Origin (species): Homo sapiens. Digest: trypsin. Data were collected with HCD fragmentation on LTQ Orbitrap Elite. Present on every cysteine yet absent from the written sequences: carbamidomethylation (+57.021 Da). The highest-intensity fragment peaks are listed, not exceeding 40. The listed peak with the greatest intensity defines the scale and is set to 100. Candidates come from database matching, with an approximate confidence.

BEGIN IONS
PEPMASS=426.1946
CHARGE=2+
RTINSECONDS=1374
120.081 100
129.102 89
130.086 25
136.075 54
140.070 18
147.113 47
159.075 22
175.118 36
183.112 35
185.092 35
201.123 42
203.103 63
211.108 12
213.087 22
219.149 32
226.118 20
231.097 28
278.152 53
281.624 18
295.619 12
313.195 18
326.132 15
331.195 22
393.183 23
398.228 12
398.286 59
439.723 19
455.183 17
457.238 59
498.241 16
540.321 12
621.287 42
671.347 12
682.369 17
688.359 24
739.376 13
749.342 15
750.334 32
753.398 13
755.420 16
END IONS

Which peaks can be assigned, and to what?
y1	147.113
y2	278.152
y3	393.183
y5	621.287
y6	750.334
b2	231.097
y1-H2O	129.102
y1-NH3	130.086
b2-H2O	213.087
a2	203.103

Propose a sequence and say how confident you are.
TEEVDMK
Estimated confidence: confident

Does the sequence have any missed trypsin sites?
None present.

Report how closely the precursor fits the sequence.
A theoretical m/z of 426.1944 puts the error at +0.5 ppm.